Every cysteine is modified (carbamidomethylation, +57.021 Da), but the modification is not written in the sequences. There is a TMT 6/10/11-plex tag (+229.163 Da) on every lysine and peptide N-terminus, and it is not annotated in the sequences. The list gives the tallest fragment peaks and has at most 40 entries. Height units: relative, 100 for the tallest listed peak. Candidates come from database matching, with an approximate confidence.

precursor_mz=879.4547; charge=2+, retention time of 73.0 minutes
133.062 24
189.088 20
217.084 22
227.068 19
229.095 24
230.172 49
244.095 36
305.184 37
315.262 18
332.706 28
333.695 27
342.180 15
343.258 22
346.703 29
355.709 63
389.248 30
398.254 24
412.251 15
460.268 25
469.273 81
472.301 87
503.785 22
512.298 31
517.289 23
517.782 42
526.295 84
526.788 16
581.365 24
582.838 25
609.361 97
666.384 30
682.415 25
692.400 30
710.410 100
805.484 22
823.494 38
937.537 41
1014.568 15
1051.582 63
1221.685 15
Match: LEHTINNLGTSSEN [0.99]
Theoretical neutral mass: 1756.8794 Da
Mass error: +8.8 ppm
Backbone bonds with an ion: 10 of 13
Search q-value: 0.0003
Source protein: Flagellin (Dhaf_4189, B8FTV4)
Species: Desulfitobacterium hafniense
Cleavage: one end was not made by the enzyme
Assignments: 133.06 y_1, 189.09 internal-TS, 217.08 internal-SE, 229.10 internal-NN, 230.17 tag ion, 244.10 y_2-H2O, 315.26 a_1, 342.18 internal-INN, 343.26 b_1, 472.30 b_2, 517.29 b_7-H2O 2+, 517.78 b_7-NH3 2+, 526.30 b_7 2+, 581.37 a_3, 582.84 b_8 2+, 609.36 b_3, 682.42 a_4, 692.40 b_4-H2O, 710.41 b_4, 805.48 b_5-H2O, 823.49 b_5, 937.54 b_6, 1051.58 b_7, 1221.69 b_9

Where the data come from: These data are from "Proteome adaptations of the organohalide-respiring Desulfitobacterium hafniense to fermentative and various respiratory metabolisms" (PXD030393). The sample was sourced from Desulfitobacterium hafniense DCB-2. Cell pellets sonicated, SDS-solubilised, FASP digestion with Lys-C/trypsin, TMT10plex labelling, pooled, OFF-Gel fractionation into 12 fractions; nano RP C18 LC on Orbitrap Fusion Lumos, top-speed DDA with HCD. The digesting enzyme was trypsin. The fragmentation method was HCD, and the measurements were made on Orbitrap Fusion Lumos.